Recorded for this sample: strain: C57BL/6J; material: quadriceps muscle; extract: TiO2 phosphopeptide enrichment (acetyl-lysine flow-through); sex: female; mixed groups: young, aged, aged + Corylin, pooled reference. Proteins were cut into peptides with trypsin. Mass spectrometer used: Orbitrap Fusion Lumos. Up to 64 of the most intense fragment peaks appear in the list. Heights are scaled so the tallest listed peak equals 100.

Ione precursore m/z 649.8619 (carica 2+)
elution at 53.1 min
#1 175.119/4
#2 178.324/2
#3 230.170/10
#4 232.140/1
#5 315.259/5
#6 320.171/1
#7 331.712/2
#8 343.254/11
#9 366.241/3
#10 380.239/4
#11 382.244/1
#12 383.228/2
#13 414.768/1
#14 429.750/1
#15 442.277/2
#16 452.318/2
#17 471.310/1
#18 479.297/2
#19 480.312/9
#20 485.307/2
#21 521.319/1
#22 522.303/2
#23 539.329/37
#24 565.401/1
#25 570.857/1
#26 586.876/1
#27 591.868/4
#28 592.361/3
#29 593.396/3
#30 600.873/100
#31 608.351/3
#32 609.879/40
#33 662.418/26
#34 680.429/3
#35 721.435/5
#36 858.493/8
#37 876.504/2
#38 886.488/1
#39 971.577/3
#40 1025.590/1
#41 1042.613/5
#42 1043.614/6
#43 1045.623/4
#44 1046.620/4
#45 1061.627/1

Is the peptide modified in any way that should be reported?
Yep: a TMT 6/10/11-plex tag on the N-terminus and phosphorylation on S4.

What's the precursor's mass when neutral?
1297.709 Da, where the mass equals 2 times (m/z − 1.00728).

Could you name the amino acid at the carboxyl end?
R = arginine.

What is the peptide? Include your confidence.
(tmt)-LHLS(ph)PPLGR
Certainty: 0.99

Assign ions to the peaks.
175.12  y1
230.17  whole tag
232.14  y2
315.26  a1
331.71  b4-H3PO4++
343.25  b1
380.24  b5-H3PO4++
429.75  y8-H3PO4++
442.28  y4
452.32  a2
480.31  b2
485.31  b7-H3PO4++
522.30  y5-NH3
539.33  y5
565.40  a3
593.40  b3
600.87  p-H3PO4++
608.35  y6-H3PO4
662.42  b4-H3PO4
721.44  y7-H3PO4
858.49  y8-H3PO4

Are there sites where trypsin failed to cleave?
Missed cleavages: none.

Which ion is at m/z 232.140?
The m/z 232.140 peak is y2, meaning the last 2 residues (GR), charge 1+.